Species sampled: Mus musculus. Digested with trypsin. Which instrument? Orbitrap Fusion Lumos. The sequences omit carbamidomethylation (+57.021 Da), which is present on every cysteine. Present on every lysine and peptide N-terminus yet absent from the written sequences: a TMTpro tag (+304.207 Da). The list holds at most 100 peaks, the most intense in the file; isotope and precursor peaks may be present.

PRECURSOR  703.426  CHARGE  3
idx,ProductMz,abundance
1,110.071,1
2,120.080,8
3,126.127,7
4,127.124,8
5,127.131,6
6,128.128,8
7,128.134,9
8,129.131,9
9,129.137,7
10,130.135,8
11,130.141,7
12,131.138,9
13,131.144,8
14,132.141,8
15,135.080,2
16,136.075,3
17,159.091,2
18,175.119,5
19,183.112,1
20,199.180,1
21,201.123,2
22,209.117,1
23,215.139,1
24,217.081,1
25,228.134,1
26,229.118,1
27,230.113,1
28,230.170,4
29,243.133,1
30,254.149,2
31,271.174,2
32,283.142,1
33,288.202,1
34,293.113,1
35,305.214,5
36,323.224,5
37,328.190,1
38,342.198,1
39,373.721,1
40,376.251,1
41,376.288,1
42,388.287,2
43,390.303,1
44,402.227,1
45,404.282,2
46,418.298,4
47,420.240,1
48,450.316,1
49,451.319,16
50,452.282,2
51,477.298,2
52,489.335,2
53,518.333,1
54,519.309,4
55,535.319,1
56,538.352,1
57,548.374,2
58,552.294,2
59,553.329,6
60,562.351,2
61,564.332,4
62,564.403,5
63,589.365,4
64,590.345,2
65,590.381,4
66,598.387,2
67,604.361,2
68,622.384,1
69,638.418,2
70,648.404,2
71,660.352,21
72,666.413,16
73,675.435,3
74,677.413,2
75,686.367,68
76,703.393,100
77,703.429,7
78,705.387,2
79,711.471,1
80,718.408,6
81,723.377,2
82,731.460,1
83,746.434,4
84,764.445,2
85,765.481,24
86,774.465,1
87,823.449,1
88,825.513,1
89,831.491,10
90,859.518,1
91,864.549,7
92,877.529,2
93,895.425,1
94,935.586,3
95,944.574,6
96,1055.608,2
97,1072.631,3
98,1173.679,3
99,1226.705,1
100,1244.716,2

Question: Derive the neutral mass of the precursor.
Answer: Result 2107.256 Da; calc: (m/z − 1.00728) × 3.

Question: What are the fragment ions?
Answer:
- y1, 175.119
- y2, 288.202
- y5, 589.365
- y6, 718.408
- y7, 831.491
- y8, 944.574
- y9, 1072.631
- y10, 1173.679
- y11, 1244.716
- b1, 452.282
- b2, 553.329
- b3, 666.413
- b4, 765.481
- b5, 864.549
- b6, 935.586
- y2-NH3, 271.174
- y9-NH3, 1055.608
- y11-H2O, 1226.705
- b2-H2O, 535.319
- b3-H2O, 648.404
- a3, 638.418
- precursor³⁺, 703.429
- imm(F), 120.080
- cleaved tag, 305.214
- reporter, 126.127
- reporter, 127.124
- reporter, 127.131
- reporter, 128.128
- reporter, 128.134
- reporter, 129.131
- reporter, 129.137
- reporter, 130.135
- reporter, 130.141
- reporter, 131.138
- reporter, 131.144
- reporter, 132.141

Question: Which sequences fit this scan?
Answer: FTIVVATQLLESTLLR 0.99

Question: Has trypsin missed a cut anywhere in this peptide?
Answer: Count: 0.